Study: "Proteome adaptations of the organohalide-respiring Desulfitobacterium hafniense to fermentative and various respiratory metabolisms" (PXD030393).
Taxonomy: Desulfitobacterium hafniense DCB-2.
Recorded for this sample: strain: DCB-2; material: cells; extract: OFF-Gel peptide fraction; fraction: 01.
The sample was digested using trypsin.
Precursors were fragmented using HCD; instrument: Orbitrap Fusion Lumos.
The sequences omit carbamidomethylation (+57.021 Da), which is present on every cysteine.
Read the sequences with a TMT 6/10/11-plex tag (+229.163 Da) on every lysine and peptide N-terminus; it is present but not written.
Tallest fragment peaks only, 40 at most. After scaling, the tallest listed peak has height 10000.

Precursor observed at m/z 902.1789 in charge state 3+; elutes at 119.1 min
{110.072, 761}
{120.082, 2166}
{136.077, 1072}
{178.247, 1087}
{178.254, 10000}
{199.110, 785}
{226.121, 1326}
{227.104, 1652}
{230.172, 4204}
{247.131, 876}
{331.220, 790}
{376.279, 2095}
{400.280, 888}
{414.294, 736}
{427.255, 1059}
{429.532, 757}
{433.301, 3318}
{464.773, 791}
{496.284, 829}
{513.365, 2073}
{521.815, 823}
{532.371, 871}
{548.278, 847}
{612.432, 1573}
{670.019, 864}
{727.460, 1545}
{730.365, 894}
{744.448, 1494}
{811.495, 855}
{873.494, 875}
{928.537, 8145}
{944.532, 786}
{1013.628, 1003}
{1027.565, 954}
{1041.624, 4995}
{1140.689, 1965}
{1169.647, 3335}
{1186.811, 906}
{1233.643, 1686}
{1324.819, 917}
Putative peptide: GLIVDGSGLVIAFPQAEEM(+15.99)VGK - 85%; or GLIVDGSGLVIAFP(+15.99)QAEEMVGK - 10%
Localization is not certain.
Modified residues: oxidation on M19
Molecular formula: C116[13C]8H204N26[15N]2O36S
Calculated monoisotopic mass: 2703.4923 Da
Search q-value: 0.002
Protein match: Methyl-accepting chemotaxis sensory transducer (Dhaf_3136, B8G098)
Residues: 193-214
Organism: Desulfitobacterium hafniense
Measured neutral mass: 2703.515 Da
Cleavage: one end was not made by the enzyme
Assignments, assuming the first:
mz,ion
120.082,imm(F)
226.121,internal-PQ
230.172,intact tag
376.279,y1
400.280,b2
433.301,y2
513.365,b3
532.371,y3
612.432,b4
727.460,b5
744.448,y5-64
873.494,y6-64
928.537,b8
944.532,y7-64
1013.628,a9
1041.624,b9
1140.689,b10
1169.647,y9-64
1233.643,y9
1324.819,b12